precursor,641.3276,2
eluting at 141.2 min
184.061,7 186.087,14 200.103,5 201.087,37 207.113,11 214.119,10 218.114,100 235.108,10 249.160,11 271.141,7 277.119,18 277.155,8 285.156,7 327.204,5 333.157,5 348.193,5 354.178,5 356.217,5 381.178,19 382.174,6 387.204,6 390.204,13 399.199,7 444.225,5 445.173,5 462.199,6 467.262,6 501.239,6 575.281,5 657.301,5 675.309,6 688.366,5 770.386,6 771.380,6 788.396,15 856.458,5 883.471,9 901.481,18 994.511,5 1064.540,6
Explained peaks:
y2	218.114
y3	381.178
b3	214.119
b4	271.141
b5	399.199
b7	675.309
b8	788.396
b9	901.481
b10	1064.540
y2-H2O	200.103
y2-NH3	201.087
b5-NH3	382.174
b7-H2O	657.301
b8-H2O	770.386
internal GQ	186.087
internal YA-CO	207.113
internal YA	235.108
internal LY-CO	249.160
internal FE	277.119
internal LY	277.155
internal VGQ	285.156
internal GQF	333.157
internal LYA	348.193
internal EIL	356.217
internal FEI	390.204
internal GQFE	462.199
Best hit: GGVGQFEILYAQ (prob. 99%)
Molecular formula: C59H88N14O18
Error: +0.4 ppm
Backbone bonds with an ion: 7 of 11
Protein match: Bacteriochlorophyll a protein (fmoA, Q46393)
Residues: 355-366
Species: Chlorobaculum tepidum
Precursor neutral mass: 1280.641 Da

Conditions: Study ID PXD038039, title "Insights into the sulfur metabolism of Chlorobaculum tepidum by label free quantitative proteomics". The sample derives from Chlorobaculum tepidum TLS. Sample details: material: whole cell lysate; time: 40 hours post incubation. Protease: trypsin. Note that fragmentation was by HCD.